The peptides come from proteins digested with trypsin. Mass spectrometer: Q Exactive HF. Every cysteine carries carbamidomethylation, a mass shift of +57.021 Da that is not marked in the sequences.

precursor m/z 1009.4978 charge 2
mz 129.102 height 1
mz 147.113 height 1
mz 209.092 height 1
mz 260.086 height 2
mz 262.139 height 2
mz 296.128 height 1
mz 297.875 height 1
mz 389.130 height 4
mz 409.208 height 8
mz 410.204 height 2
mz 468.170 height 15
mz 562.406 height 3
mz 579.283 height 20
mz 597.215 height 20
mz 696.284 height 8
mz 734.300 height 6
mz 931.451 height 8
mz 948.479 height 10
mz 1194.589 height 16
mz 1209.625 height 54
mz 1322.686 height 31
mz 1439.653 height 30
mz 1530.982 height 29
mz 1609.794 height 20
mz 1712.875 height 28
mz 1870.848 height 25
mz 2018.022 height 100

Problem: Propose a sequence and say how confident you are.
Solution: (-17.03)-QPSGDEVLYVRPDAVFDK
P(correct): 99%

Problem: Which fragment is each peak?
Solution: y1-H2O at 129.10 | y1 at 147.11 | b2 at 209.09 | int(SGD) at 260.09 | y2 at 262.14 | int(SGDE) at 389.13 | y3 at 409.21 | b5 at 468.17 | b6 at 597.22 | b7 at 696.28 | y10 at 1209.63 | b15 at 1609.79

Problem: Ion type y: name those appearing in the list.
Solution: y1, y2, y3 and y10.

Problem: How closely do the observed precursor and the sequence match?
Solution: The error is +0.9 ppm relative to the theoretical m/z of 1009.4969.

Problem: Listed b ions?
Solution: b2, b5, b6, b7 and b15.